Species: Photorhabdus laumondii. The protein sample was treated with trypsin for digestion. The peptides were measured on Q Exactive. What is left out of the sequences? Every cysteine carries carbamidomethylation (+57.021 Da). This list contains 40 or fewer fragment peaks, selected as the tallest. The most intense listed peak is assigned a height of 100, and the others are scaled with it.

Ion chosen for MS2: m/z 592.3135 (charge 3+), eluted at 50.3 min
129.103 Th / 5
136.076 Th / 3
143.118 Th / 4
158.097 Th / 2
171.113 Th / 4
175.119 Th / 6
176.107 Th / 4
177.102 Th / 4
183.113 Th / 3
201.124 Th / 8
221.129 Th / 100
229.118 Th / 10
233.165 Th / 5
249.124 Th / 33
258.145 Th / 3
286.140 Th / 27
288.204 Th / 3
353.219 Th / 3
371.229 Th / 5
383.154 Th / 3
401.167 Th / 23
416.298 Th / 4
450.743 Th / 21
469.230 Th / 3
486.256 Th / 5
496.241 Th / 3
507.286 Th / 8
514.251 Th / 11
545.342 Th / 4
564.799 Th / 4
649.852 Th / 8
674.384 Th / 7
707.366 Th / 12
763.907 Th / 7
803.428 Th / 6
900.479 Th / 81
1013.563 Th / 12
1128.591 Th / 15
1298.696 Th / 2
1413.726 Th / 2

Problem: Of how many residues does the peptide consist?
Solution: Its length is 15 residues.

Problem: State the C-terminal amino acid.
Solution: Arginine (R).

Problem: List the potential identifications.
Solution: TFIDGLDLPEEEKIR, probability 99%

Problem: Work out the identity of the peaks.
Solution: internal-GL-CO (143.118); internal-GL (171.113); y1 (175.119); internal-ID-CO (201.124); a2 (221.129); internal-ID (229.118); b2 (249.124); internal-EK (258.145); internal-IDG (286.140); y2 (288.204); internal-EKI-H2O (353.219); internal-EKI (371.229); internal-DGLD (401.167); y3 (416.298); y7^2+ (450.743); internal-LPEE (469.230); y8^2+ (507.286); y4 (545.342); y9^2+ (564.799); y11^2+ (649.852); y5 (674.384); y12^2+ (707.366); y13^2+ (763.907); y6 (803.428); y7 (900.479); y8 (1013.563); y9 (1128.591); y11 (1298.696); y12 (1413.726)